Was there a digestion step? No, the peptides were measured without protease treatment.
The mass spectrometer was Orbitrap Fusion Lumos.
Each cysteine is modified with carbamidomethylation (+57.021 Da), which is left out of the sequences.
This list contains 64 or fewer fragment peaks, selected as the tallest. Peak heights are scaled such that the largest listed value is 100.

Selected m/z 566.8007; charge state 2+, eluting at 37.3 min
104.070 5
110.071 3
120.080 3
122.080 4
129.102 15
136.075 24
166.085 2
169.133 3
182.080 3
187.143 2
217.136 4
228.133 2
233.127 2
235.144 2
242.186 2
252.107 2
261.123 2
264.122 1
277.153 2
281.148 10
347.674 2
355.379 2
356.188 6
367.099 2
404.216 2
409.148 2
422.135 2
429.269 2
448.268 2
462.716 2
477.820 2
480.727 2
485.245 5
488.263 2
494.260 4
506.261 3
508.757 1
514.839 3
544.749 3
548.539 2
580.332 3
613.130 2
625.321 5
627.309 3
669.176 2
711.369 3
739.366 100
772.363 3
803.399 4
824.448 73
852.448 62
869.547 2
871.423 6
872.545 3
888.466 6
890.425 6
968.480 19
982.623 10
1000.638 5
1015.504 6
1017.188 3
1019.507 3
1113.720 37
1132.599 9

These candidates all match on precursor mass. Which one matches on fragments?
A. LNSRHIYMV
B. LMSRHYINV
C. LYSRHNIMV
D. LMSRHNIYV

Final answer: D, LMSRHNIYV.

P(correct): 0.99
Fragment assignments: immonium H (110.071), immonium Y (136.075), a2 (217.136), int NI (228.133), int HN (252.107), int IY (277.153), y2 (281.148), b4 (488.263), b5 (625.321), a6 (711.369), b6 (739.366), a7 (824.448), b7 (852.448), y7 (888.466), b8 (1015.504), y8 (1019.507)